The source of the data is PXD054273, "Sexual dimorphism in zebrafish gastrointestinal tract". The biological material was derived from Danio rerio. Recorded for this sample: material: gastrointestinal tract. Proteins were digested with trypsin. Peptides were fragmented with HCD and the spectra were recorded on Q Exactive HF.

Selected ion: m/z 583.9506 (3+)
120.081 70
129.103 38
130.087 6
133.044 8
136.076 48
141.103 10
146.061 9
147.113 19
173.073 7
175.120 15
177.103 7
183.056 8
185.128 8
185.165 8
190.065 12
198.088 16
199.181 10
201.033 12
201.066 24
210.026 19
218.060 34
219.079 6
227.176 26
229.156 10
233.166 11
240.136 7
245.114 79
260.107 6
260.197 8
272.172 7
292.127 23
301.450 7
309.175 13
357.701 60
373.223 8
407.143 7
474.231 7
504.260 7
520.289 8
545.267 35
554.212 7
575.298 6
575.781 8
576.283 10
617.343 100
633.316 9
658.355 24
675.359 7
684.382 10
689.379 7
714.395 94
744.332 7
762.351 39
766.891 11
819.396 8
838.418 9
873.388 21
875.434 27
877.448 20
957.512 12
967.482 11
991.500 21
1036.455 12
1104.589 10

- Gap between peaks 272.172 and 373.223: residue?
  The difference is 101.051, which corresponds to threonine (T), residue mass 101.048.

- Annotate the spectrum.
  617.343 y5, 714.395 y6, 120.081 imm(F), 357.701 y6²⁺, 136.076 imm(Y), 218.060 b2, 873.388 b8, 991.500 y8, 175.120 y1, 309.175 y5²⁺, 190.065 a2, 1036.455 b9, 766.891 y13²⁺, 1104.589 y9, 520.289 y4, 133.044 imm(C(cam)), 373.223 y3, 272.172 y2

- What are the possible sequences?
  GC(cam)ADNKLNYPPFTPR (99%)

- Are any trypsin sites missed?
  Yes, 1: after K6.

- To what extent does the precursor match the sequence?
  The computed m/z is 583.9508; the error is therefore -0.3 ppm.

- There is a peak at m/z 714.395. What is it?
  m/z 714.395 is due to y6, that is, the last 6 residues (PPFTPR), charge 1+.

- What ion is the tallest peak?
  You are looking at y5 at m/z 617.343, which corresponds to the last 5 residues (PFTPR), charge 1+.